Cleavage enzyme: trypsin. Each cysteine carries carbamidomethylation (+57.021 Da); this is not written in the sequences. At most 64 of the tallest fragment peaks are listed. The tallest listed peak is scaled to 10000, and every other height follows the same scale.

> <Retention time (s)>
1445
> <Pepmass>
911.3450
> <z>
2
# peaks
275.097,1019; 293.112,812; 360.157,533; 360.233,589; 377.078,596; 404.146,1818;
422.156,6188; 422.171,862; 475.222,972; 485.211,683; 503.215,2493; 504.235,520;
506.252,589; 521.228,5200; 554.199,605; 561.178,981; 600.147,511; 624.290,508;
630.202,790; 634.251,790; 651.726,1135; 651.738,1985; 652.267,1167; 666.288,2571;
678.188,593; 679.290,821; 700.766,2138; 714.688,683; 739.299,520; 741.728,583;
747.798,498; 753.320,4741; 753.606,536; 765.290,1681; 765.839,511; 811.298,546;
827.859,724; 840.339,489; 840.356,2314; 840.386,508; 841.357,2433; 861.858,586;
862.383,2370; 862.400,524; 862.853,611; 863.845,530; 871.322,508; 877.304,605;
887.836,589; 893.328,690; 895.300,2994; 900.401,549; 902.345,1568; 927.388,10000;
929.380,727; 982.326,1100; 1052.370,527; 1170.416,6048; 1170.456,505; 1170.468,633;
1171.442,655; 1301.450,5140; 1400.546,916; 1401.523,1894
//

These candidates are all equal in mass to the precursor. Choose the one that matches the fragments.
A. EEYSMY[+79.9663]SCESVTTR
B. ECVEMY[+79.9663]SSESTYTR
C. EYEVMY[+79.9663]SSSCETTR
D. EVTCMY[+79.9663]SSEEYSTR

C. Matched b and y ion counts: 3 for A, 0 for B, 16 for C and 0 for D.

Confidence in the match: 0.99
Identified fragments: b2 (293.112) | int(EVM) (360.157) | b3-H2O (404.146) | b3 (422.156) | b4-H2O (503.215) | y4 (506.252) | b4 (521.228) | int(VMY[+79.9663]S) (561.178) | b5-H2O (634.251) | b5 (652.267) | y5 (666.288) | y11²⁺ (700.766) | y6 (753.320) | y12²⁺ (765.290) | y7 (840.356) | y7+i (841.357) | b6 (895.300) | precursor-H2O²⁺ (902.345) | y8 (927.388) | b7 (982.326) | y9 (1170.416) | y10 (1301.450) | y11 (1400.546)